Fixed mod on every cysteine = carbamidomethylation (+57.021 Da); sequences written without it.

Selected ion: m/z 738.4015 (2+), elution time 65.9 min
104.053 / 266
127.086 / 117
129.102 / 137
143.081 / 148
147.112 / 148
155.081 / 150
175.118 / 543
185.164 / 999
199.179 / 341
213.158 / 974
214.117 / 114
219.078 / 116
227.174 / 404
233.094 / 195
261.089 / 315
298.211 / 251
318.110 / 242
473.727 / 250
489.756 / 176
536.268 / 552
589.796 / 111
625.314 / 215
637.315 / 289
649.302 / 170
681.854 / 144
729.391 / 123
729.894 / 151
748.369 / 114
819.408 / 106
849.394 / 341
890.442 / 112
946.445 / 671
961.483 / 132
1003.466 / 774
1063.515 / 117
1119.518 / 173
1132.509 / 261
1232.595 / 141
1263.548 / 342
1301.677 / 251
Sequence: LLAAEAAAVGYRDR (fairly confident)
Molecular formula: C64H106N20O20
Precursor error: -0.5 ppm
Cleavages seen: 5 of 13
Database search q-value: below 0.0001
Protein's organism: Sparus aurata
Order taken from the database: A4-E5, A6-D13
Marked peaks:
104.053 / 266 "?"
127.086 / 117 "?"
129.102 / 137 "?"
143.081 / 148 "?"
147.112 / 148 "?"
155.081 / 150 "?"
175.118 / 543 "y1"
185.164 / 999 "?"
199.179 / 341 "a2"
213.158 / 974 "?"
214.117 / 114 "int. AAA"
219.078 / 116 "?"
227.174 / 404 "b2"
233.094 / 195 "?"
261.089 / 315 "?"
298.211 / 251 "b3"
318.110 / 242 "?"
473.727 / 250 "?"
489.756 / 176 "y9++"
536.268 / 552 "?"
589.796 / 111 "y11++"
625.314 / 215 "y12++"
637.315 / 289 "?"
649.302 / 170 "y5-NH3"
681.854 / 144 "y13++"
729.391 / 123 "parent-H2O++"
729.894 / 151 "parent-H2O++ iso1"
748.369 / 114 "y6-NH3"
819.408 / 106 "y7-NH3"
849.394 / 341 "?"
890.442 / 112 "y8-NH3"
946.445 / 671 "?"
961.483 / 132 "y9-NH3"
1003.466 / 774 "?"
1063.515 / 117 "?"
1119.518 / 173 "?"
1132.509 / 261 "?"
1232.595 / 141 "y12-NH3"
1263.548 / 342 "?"
1301.677 / 251 "b13"
Looks chimeric with: IVMEGPPDTPYEK (2+, m/z 738.36): 147.112 is y1 | 213.158 is b2 | 536.268 is y4 | 637.315 is y5 | 849.394 is y7 | 946.445 is y8 | 1003.466 is y9 | 1132.509 is y10 | 1263.548 is y11

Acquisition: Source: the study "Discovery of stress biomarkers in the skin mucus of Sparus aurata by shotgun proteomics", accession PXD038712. The biological material was derived from Sparus aurata. Recorded for this sample: material: skin mucus; treatment: hypoxia. The digesting enzyme was trypsin. Instrument | Q Exactive.